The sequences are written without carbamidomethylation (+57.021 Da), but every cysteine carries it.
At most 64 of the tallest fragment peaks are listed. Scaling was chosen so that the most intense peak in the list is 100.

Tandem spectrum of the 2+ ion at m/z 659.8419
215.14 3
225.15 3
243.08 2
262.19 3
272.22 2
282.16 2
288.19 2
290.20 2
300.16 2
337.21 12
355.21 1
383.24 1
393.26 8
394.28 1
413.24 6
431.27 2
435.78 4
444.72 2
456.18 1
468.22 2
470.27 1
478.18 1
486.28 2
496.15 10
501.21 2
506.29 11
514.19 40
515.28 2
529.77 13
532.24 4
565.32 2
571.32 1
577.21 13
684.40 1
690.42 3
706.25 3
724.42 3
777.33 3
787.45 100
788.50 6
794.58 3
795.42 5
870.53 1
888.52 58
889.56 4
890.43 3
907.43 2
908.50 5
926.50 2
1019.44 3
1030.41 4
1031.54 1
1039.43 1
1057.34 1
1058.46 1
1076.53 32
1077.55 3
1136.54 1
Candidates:
1) EIGMTPLALMDK (almost certain, 99%)
Elemental formula: C57H99N13O18S2
Error: +1.5 ppm
Backbone bonds with an ion: 9 of 11
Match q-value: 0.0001
From protein: Translation initiation factor IF-2 (infB, Q6MMS6)
Residues: 12-23
Protein's organism: Bdellovibrio bacteriovorus
Precursor neutral mass: 1317.669 Da
Ions assigned:
ion	m/z
a2	215.14
b2-H2O	225.15
b2	243.08
y2	262.19
b3-H2O	282.16
b3	300.16
y3	393.26
y3 13C	394.28
b4-H2O	413.24
y8-H2O++	435.78
y8++	444.72
y4	506.29
b5-H2O	514.19
b5-H2O 13C	515.28
y10-H2O++	529.77
b5	532.24
y5	577.21
y6	690.42
b7-H2O	724.42
y7	787.45
y7 13C	788.50
b8-H2O	795.42
y8	888.52
y8 13C	889.56
b9-H2O	908.50
b9	926.50
y9	1019.44
y10	1076.53
y10 13C	1077.55

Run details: The sample: organism: Bdellovibrio bacteriovorus; material: cells; extract: sucrose gradient top fraction (soluble cytosolic proteins); method: LTQ Orbitrap Velos, CID, 120 min stepped gradient. Proteins were cut into peptides with trypsin. Fragmentation | CID. Expect fragment mass errors of up to 0.5 m/z.